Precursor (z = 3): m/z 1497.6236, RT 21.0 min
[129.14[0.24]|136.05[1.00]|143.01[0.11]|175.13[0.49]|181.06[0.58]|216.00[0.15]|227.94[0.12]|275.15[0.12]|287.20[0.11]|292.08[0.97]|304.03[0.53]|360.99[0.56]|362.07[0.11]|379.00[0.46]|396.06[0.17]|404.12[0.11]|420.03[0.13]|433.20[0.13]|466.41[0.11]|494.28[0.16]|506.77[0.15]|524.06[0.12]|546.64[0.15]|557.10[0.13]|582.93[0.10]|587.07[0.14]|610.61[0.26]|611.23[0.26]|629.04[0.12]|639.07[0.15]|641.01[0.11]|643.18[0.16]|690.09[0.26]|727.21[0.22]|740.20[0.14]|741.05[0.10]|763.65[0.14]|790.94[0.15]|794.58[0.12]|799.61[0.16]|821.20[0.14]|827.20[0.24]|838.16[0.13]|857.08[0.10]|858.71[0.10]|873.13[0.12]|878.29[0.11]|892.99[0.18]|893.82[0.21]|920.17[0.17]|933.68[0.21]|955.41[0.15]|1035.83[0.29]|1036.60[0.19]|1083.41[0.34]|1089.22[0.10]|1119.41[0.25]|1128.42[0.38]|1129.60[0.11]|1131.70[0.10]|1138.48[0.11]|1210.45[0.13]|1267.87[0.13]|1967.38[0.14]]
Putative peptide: YQSYSQ[Deamidated]DYSQQYGSTAVDYNATGQADYSQHGAQSTGYDER
Confidence in the match: about even
Not ruled out: YQSYSQDYSQQYGSTAVDYNATGQADYSQHGAQSTGYDER at M+1 (less likely); YQSYSQDYSQQYGSTAVDYN[Deamidated]ATGQADYSQHGAQSTGYDER (less likely); YQSYSQDYSQQYGSTAVDYNATGQ[Deamidated]ADYSQHGAQSTGYDER (less likely)
Neutral mass: 4489.849 Da
Explained peaks (top candidate): {"y1": 175.13, "y2": 304.03, "y5": 639.07, "y6": 740.20, "y7": 827.20, "y8": 955.41, "y10": 1083.41, "y16²⁺": 892.99, "y19²⁺": 1035.83, "y21²⁺": 1128.42, "y22²⁺": 1210.45, "y23²⁺": 1267.87, "b2": 292.08, "b3": 379.00, "b5": 629.04, "b7": 873.13, "y21-H2O²⁺": 1119.41, "b2-NH3": 275.15, "b3-H2O": 360.99, "b4-H2O": 524.06, "b5-H2O or y11²⁺": 611.23, "Imm-Y": 136.05, "b3-H2O 13C": 362.07}

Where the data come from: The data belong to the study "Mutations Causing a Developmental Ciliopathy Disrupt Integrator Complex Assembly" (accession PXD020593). The study covers Drosophila melanogaster and Homo sapiens. Proteins were cut into peptides with trypsin. What were the spectra measured on? Orbitrap Fusion. Expect fragment mass errors of up to 0.5 m/z.